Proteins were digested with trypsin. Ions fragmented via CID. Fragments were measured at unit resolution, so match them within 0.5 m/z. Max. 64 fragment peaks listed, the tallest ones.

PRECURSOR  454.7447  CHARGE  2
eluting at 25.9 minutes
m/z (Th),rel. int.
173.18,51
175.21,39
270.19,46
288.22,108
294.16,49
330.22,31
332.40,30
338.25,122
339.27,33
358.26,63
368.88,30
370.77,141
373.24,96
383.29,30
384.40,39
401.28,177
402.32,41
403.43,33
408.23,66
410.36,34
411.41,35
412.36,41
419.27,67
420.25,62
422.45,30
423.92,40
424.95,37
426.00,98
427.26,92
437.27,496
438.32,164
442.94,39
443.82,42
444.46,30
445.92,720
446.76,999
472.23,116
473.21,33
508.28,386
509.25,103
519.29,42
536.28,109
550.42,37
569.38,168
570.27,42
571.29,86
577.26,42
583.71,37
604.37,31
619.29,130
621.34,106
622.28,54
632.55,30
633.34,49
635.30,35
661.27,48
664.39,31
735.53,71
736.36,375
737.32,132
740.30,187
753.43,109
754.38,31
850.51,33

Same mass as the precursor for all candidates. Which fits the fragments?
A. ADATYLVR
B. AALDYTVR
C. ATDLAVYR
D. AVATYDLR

C, ATDLAVYR.

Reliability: confident
Peak identities:
y1	175.21
y2	338.25
y3	437.27
y4	508.28
y5	621.34
y6	736.36
b2	173.18
b3	288.22
b4	401.28
b5	472.23
b6	571.29
y5-NH3	604.37
b3-H2O	270.19
a4	373.24
precursor-H2O(2+)	445.92
b4+i	402.32
y3+i	438.32
b5+i	473.21
y4+i	509.25
y5+i	622.28
y6+i	737.32